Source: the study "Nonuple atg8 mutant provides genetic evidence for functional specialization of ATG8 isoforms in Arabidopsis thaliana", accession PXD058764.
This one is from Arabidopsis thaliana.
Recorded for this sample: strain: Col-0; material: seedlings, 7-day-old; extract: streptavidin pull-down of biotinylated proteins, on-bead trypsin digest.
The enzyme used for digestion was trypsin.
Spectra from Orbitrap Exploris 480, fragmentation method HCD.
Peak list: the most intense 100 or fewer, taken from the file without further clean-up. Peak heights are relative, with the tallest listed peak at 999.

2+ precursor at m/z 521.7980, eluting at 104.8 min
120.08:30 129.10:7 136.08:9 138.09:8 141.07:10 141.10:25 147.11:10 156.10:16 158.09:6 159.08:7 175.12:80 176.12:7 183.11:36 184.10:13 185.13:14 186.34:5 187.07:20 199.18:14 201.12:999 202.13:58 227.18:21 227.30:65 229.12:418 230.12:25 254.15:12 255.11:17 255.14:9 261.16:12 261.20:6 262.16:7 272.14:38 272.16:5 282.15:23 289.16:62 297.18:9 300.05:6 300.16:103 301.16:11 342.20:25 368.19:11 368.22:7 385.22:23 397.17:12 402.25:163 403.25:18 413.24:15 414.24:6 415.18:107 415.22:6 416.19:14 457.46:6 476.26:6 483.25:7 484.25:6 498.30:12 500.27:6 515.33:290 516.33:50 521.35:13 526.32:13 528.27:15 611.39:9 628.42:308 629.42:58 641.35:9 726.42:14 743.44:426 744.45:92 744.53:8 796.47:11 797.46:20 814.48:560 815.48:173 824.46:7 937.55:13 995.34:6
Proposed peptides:
  DLADILLNR | 99%
Elemental formula: C45H79N13O15
Calculated monoisotopic mass: 1041.5819 Da
Mass error: -0.4 ppm
Intensity explained: 91%
Measured neutral mass: 1041.581 Da
Assignments:
mz,ion
158.09,y1-NH3
159.08,int(AD-CO)
175.12,y1
176.12,y1 isotope
185.13,int(LA)
187.07,int(AD)
199.18,int(IL-CO)
201.12,a2
202.13,a2 isotope
227.18,int(IL)
229.12,b2
230.12,b2 isotope
272.14,y2-NH3
272.16,a3
282.15,b3-H2O
289.16,y2
300.16,b3
301.16,b3 isotope
342.20,int(DIL)
385.22,y3-NH3
397.17,b4-H2O
402.25,y3
403.25,y3 isotope
413.24,int(LADI)
414.24,int(LADI) isotope
415.18,b4
416.19,b4 isotope
498.30,y4-NH3
500.27,a5
515.33,y4
516.33,y4 isotope
528.27,b5
611.39,y5-NH3
628.42,y5
629.42,y5 isotope
641.35,b6
726.42,y6-NH3
743.44,y6
744.45,y6 isotope
796.47,y7-H2O
797.46,y7-NH3
814.48,y7
815.48,y7 isotope